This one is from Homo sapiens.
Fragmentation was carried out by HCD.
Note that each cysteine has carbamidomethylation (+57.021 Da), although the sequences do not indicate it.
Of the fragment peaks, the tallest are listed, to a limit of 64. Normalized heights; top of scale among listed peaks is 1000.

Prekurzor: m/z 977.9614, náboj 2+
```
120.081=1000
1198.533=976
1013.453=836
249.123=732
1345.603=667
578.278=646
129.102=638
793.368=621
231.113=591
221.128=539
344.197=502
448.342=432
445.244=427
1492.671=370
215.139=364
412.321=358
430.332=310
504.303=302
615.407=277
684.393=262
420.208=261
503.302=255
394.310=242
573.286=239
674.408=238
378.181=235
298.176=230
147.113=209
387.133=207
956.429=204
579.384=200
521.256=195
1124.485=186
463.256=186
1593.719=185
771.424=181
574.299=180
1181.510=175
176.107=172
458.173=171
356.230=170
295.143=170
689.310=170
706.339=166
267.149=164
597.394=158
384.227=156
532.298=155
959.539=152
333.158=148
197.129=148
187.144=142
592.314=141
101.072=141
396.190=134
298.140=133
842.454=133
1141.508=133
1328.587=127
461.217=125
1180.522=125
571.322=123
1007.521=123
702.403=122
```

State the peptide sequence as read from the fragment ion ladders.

Charge 2+ and m/z 977.9614 put the neutral mass of the precursor at 1953.908 Da.

y ions: C-terminus first, starting mass water plus a proton (19.018):
y1 147.113: +128.095 = K
y ion 420.208: +273.095 = perhaps C(+57.02) + L/I, or S + W (order unknown)
y ion 521.256: +101.048 = T
y ion 578.278: +57.022 = G
y ion 706.339: +128.061 = Q
y ion 793.368: +87.029 = S
y ion 956.429: +163.061 = Y
y ion 1013.453: +57.024 = G
y ion 1141.508: +128.055 = Q
y ion 1198.533: +57.025 = G
y ion 1345.603: +147.070 = F
y ion 1492.671: +147.068 = F
y ion 1593.719: +101.048 = T
Whole peptide (MH+) minus the last y ion: 361.20 = an open gap

Here is the b series, read from the N-terminus and starting from a proton (1.007):
b2 249.123: +248.116 = perhaps F + T (order unknown)
b4 463.256: +214.133 = perhaps L/I + T (order unknown)

Given the precursor mass, the b ion at 249.123 and the y ion at 1593.719 break bonds that are 113.08 apart: L/I

Putting the steps together: (248.116 Da)LTFFGQGYSQGT(273.095 Da)K. This is not a full sequence. Read L as L or I.

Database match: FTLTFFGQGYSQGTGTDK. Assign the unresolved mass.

Gap 248.116 -> FT (248.116)
Gap 273.095 -> GTD (273.096)
Whole peptide: calculated 1953.911 Da, measured 1953.908.

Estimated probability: 0.99
Labelled peaks: imm(Q) at 101.072; imm(F) at 120.081; y(1)-H2O+ at 129.102; y(1)+ at 147.113; TL-CO internal at 187.144; TL-H2O internal at 197.129; TL internal at 215.139; a(2)+ at 221.128; b(2)-H2O+ at 231.113; b(2)+ at 249.123; FF-CO internal at 267.149; FF internal at 295.143; FGQ internal at 333.158; b(3)-H2O+ at 344.197; TFF-H2O internal at 378.181; TFF internal at 396.190; y(4)+ at 420.208; b(4)-H2O+ at 445.244; b(4)+ at 463.256; y(5)+ at 521.256; y(6)+ at 578.278; b(5)-H2O+ at 592.314; y(7)-NH3+ at 689.310; y(7)+ at 706.339; y(8)+ at 793.368; y(9)+ at 956.429; y(10)+ at 1013.453; y(11)-NH3+ at 1124.485; y(11)+ at 1141.508; y(12)-H2O+ at 1180.522; y(12)-NH3+ at 1181.510; y(12)+ at 1198.533; y(13)+ at 1345.603; y(14)+ at 1492.671; y(15)+ at 1593.719